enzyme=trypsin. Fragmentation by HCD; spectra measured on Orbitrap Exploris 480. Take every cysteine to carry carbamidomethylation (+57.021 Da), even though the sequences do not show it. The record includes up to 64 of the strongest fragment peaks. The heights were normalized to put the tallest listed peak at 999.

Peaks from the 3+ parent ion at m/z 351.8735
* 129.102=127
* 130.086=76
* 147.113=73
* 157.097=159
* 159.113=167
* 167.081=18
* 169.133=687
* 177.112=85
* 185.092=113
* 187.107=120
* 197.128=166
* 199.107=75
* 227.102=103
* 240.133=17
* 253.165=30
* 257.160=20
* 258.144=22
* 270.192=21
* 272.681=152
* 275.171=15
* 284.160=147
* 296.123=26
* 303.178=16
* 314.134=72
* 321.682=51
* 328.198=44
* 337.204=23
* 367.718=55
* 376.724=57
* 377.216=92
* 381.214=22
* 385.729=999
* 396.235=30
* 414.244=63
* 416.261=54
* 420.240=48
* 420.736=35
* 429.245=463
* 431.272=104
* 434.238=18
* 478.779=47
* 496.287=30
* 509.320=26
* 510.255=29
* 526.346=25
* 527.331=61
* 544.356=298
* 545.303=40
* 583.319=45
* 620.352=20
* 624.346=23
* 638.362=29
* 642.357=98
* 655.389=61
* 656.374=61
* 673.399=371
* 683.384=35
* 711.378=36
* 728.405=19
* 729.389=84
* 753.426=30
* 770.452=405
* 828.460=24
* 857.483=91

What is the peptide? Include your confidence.
PVSPELRQK
Est. probability: 0.99

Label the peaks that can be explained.
147.11  y1
275.17  y2
431.27  y3
544.36  y4
272.68  y4++
673.40  y5
337.20  y5++
770.45  y6
385.73  y6++
857.48  y7
429.25  y7++
478.78  y8++
197.13  b2
284.16  b3
381.21  b4
510.26  b5
129.10  y1-H2O
130.09  y1-NH3
257.16  y2-H2O
258.14  y2-NH3
414.24  y3-NH3
526.35  y4-H2O
527.33  y4-NH3
655.39  y5-H2O
656.37  y5-NH3
328.20  y5-H2O++
753.43  y6-NH3
376.72  y6-H2O++
377.22  y6-NH3++
420.24  y7-H2O++
420.74  y7-NH3++
169.13  a2
157.10  internal SP-CO
159.11  internal VS-CO
167.08  internal SP-H2O
185.09  internal SP
187.11  internal VS
199.11  internal PE-CO
227.10  internal PE
270.19  internal LR
296.12  internal SPE-H2O
314.13  internal SPE
496.29  internal PELR
624.35  internal PELRQ

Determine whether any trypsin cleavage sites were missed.
1 found, after R7.

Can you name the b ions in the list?
b2, b3, b4 and b5.

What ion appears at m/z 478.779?
mz=478.779; ion=y8++; description=the last 8 residues (VSPELRQK), charge 2+